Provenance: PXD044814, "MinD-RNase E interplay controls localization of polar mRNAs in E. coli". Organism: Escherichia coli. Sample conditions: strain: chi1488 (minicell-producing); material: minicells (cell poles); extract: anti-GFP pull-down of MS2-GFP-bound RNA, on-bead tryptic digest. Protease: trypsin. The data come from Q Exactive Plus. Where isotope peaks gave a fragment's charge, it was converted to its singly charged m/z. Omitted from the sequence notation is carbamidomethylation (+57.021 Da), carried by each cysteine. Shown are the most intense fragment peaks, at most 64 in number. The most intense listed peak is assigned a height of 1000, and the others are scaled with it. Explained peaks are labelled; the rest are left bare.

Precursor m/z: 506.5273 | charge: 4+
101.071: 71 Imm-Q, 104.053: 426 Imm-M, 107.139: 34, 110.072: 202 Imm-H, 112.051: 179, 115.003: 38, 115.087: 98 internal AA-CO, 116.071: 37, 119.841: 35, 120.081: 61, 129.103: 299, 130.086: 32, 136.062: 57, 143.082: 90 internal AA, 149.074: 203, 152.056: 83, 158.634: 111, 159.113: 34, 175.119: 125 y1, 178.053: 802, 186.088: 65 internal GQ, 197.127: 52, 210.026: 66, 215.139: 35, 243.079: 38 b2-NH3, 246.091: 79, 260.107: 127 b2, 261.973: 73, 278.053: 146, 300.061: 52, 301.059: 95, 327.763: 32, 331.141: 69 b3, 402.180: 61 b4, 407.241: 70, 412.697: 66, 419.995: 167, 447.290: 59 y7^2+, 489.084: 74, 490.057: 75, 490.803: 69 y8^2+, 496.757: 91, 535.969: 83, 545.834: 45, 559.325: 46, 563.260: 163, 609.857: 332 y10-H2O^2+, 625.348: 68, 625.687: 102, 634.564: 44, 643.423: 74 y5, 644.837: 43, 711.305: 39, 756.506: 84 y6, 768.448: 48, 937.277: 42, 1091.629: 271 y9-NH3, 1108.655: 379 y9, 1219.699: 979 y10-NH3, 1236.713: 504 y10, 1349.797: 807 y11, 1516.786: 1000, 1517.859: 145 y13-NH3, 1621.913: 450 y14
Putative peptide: MQAASGQLQQSHLLKQVR
Probability correct: 99%
Modifications: none
Calculated mass: 2022.0793 Da
Mass error: +0.4 ppm
Cleavages seen: 11 of 17
Precursor neutral mass: 2022.080 Da
Residues the ladder does not order: M1-Q2, S5-Q7, L14-V17